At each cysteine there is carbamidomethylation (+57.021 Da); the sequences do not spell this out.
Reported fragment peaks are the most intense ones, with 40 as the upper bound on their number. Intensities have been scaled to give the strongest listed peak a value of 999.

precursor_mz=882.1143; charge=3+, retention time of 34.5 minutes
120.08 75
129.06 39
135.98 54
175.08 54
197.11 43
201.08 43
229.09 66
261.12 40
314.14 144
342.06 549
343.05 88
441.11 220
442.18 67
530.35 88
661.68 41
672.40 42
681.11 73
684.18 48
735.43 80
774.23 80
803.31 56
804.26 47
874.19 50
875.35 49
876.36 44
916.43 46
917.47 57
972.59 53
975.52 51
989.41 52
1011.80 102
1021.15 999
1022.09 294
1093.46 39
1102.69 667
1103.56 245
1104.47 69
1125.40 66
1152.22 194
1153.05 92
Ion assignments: 175.08 (y1), 530.35 (y4), 803.31 (y7), 916.43 (y8), 972.59 (y17^2+), 1021.15 (y18^2+), 681.11 (y18^3+), 1102.69 (y19^2+), 1152.22 (y20^2+), 229.09 (b2), 342.06 (b3), 441.11 (b4), 1093.46 (y19-18^2+), 314.14 (a3), 135.98 (imm(Y)), 442.18 (b4 M+1)
Peptide: [+42.0106]-ADIVYPTGCRPLVEDLGTDELIR
Conf.: 0.99
Mods: acetylation on the N-terminus
Mass error: -0.1 ppm
Protein: Precocious dissociation of sisters 5, isoform A (pds5, A1Z8S6)
Species: Drosophila melanogaster
Precursor neutral mass: 2643.321 Da
Order taken from the database: A1-D2, T7-D15, G17-D19, E20-I22

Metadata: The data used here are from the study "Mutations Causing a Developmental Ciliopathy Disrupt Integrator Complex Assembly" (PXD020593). Species listed for the study: Drosophila melanogaster and Homo sapiens. Sample details: strain: S2. Proteolysis was carried out with trypsin. These spectra were measured on Orbitrap Fusion. Fragment m/z values are accurate only to about 0.5.